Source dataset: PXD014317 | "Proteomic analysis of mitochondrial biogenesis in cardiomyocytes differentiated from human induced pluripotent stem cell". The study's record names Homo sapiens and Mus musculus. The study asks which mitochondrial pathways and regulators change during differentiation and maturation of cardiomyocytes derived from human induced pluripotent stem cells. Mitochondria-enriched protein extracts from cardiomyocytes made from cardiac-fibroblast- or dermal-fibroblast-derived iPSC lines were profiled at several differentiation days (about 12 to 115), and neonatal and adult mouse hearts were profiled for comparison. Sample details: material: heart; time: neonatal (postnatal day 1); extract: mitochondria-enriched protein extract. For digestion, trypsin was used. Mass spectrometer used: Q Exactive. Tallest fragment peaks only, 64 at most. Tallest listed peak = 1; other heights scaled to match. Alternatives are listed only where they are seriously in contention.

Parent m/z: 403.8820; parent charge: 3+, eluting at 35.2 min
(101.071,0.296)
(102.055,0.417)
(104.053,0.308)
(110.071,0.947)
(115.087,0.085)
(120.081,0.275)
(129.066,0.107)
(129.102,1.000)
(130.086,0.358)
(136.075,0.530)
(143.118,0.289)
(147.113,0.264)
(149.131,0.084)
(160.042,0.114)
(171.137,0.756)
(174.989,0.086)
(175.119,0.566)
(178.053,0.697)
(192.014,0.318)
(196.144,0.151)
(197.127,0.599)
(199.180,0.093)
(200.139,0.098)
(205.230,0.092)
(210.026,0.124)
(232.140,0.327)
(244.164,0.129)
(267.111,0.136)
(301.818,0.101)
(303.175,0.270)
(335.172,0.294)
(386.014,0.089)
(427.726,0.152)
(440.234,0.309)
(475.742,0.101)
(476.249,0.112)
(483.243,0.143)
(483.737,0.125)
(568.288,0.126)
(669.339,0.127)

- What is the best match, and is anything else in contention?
  QIEGLTQHQR [almost certain, 99%]

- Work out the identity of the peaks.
  a1 101.071
imm(E) 102.055
imm(H) 110.071
y1 175.119
y2 303.175
y5(2+) 335.172
y3 440.234
y8-H2O(2+) 475.742
y4 568.288
y5 669.339